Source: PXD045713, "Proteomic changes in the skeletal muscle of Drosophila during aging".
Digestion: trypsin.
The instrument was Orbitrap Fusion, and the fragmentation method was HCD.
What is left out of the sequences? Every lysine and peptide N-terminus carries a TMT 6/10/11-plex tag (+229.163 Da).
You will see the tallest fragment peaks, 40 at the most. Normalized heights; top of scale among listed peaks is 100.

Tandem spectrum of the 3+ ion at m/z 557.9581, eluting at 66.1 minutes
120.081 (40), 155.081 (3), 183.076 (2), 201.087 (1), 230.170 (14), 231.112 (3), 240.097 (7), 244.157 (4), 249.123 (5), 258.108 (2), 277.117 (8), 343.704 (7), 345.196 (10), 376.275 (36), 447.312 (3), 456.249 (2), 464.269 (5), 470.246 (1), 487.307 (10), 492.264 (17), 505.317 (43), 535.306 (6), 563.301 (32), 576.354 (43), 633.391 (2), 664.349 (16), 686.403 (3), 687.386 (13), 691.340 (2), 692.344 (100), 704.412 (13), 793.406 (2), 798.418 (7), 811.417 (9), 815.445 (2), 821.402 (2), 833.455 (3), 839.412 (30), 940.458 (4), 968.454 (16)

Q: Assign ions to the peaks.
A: 376.28 (y1), 505.32 (y2), 576.35 (y3), 704.41 (y4), 833.46 (y5), 345.20 (b1), 492.26 (b2), 563.30 (b3), 692.34 (b4), 839.41 (b5), 968.45 (b6), 487.31 (y2-H2O), 244.16 (y2-H2O++), 686.40 (y4-H2O), 687.39 (y4-NH3), 343.70 (y4-H2O++), 815.45 (y5-H2O), 821.40 (b5-H2O), 464.27 (a2), 535.31 (a3), 664.35 (a4), 811.42 (a5), 940.46 (a6), 183.08 (AE-H2O internal), 201.09 (AE internal), 240.10 (EQ-H2O internal), 249.12 (EF-CO internal), 258.11 (EQ internal), 277.12 (EF internal), 120.08 (imm F), 230.17 (whole tag)

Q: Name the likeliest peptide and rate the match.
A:
1. DFAEFEQAEK	secure, 99%